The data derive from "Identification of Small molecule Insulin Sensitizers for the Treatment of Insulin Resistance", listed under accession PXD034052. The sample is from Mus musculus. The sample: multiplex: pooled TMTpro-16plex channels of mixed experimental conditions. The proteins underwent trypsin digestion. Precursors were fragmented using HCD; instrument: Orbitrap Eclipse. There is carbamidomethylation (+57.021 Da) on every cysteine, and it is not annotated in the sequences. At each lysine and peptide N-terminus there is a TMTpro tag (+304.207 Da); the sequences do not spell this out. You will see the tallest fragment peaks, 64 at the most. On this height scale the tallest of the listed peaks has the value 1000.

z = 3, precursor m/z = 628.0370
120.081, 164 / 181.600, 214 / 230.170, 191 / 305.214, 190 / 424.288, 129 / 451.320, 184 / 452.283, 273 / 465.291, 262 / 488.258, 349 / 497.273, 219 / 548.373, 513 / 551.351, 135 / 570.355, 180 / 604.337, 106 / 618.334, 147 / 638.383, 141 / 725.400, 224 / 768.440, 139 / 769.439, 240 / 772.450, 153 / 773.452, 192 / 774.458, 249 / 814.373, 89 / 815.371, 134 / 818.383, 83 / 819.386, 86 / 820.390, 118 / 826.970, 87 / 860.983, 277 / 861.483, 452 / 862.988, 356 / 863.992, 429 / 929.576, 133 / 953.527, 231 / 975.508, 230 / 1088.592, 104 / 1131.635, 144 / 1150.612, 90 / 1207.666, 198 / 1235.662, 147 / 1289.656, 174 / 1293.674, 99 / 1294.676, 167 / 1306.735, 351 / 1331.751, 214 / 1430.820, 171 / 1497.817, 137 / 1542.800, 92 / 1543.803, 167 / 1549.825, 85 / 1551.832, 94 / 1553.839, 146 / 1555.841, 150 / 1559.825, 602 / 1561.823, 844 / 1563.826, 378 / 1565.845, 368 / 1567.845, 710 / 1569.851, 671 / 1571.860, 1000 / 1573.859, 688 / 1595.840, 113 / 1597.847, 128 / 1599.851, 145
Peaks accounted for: nothing assigned
Peptide: unknown
Precursor neutral mass: 1881.089 Da